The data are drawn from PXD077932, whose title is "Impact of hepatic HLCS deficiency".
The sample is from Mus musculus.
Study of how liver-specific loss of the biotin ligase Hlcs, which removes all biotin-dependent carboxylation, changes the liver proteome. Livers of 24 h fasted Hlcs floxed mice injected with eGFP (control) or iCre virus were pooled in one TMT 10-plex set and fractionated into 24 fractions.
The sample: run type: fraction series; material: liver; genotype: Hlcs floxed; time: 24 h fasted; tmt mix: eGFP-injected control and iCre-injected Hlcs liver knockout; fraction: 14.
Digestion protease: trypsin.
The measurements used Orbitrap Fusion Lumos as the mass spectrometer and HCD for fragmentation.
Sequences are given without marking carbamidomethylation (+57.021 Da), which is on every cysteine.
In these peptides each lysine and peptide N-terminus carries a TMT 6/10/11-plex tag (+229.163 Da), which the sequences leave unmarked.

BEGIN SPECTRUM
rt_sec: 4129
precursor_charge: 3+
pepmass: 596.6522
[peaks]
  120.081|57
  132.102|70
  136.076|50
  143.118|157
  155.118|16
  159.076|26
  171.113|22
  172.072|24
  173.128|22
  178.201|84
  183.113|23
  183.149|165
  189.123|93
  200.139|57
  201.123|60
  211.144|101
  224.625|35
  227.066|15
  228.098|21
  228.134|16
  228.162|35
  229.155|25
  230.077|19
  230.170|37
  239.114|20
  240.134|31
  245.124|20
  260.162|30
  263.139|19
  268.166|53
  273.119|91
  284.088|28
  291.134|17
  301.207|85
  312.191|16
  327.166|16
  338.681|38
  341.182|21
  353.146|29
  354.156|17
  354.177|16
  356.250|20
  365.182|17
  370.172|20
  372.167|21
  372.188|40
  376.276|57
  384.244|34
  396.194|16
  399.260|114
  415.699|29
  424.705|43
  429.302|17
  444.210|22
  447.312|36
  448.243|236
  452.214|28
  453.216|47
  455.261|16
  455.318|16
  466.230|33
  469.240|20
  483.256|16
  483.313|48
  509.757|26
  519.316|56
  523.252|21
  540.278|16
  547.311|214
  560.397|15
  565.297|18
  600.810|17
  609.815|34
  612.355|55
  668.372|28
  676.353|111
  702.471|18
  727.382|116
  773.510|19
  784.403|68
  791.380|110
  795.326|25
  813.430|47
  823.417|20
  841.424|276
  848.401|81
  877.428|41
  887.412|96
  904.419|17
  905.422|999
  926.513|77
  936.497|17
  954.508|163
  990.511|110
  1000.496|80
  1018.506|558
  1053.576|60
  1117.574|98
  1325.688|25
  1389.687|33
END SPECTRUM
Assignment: AM[Oxidation]VEN[Deamidated]GGLVTGNPLGI (99%)
Formula: C74[13C]4H131N18[15N]O26S
Calculated mass: 1786.9338 Da
Precursor error: +0.5 ppm
Matched intensity: 73%
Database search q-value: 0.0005
Taxon: Mus musculus
Fragment assignments: 132.10: y1 | 189.12: y2 | 399.26: y4 | 301.21: b1 | 448.24: b2 | 547.31: b3 | 676.35: b4 | 791.38: b5 | 848.40: b6 | 905.42: b7 | 1018.51: b8 | 1117.57: b9 | 1389.69: b12 | 171.11: y2-H2O | 384.24: b2-CH4SO | 483.31: b3-CH4SO | 612.36: b4-CH4SO | 727.38: b5-CH4SO | 784.40: b6-CH4SO | 841.42: b7-CH4SO | 887.41: b7-H2O | 954.51: b8-CH4SO | 1000.50: b8-H2O | 1053.58: b9-CH4SO | 1325.69: b12-CH4SO | 519.32: a3 | 877.43: a7 | 990.51: a8 | 159.08: internal-TG | 172.07: internal-GN | 173.13: internal-VT-CO | 183.11: internal-VT-H2O | 183.15: internal-PL-CO | 201.12: internal-VT | 211.14: internal-PL | 228.13: internal-GGL | 230.08: internal-N[Deamidated]GG | 268.17: internal-PLG | 273.12: internal-TGN | 370.17: internal-TGNP | 372.19: internal-VTGN | 230.17: cleaved tag